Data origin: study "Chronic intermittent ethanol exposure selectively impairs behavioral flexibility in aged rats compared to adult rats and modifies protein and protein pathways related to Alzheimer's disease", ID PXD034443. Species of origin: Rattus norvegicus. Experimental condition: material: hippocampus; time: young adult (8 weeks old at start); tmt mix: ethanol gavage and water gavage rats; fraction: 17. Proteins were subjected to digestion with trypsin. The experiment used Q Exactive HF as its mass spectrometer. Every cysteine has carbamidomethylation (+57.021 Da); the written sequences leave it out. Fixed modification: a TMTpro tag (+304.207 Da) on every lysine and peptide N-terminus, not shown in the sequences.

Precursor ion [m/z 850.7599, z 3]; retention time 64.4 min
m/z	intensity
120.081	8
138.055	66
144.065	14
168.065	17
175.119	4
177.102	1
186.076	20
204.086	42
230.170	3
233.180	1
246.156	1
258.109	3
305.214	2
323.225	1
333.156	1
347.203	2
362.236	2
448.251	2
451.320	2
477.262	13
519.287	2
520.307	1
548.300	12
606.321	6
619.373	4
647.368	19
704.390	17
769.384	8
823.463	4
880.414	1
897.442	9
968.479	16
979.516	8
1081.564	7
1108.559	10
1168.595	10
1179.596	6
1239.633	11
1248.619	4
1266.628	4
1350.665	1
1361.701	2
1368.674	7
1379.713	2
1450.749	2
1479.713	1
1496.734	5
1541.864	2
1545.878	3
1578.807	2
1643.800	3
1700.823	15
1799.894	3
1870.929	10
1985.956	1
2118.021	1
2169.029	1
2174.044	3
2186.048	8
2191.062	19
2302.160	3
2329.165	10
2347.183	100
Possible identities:
- GDAVGFQEASLAQYSATTAR, carrying O-linked sugar of composition HexNAc1 (+203.079 Da) at an undetermined site, probability 0.90
Ion assignments: imm. F (120.081); HexNAc fragment oxonium (138.055); HexNAc fragment oxonium (144.065); HexNAc-2H2O oxonium (168.065); y1 (175.119); HexNAc-H2O oxonium (186.076); HexNAc oxonium (204.086); y2 (246.156); int. QE (258.109); tag ion (305.214); int. GFQ (333.156); y3 (347.203); b1 (362.236); y4 (448.251); b2 (477.262); y5 (519.287); a3 (520.307); b3 (548.300); y6 (606.321); a4 (619.373); b4 (647.368); b5 (704.390); y7 (769.384); y8-NH3 (880.414); y8 (897.442); y9 (968.479); b7 (979.516); y10 (1081.564); b8 (1108.559); y11 (1168.595); b9 (1179.596); y12 (1239.633); b10-H2O (1248.619); b10 (1266.628); y13-H2O (1350.665); b11-H2O (1361.701); y13 (1368.674); b11 (1379.713); b12 (1450.749); y14-NH3 (1479.713); y14 (1496.734); b13 (1578.807); y15 (1643.800); y16 (1700.823); y17 (1799.894); y18 (1870.929); y19 (1985.956); Y0 (2347.183)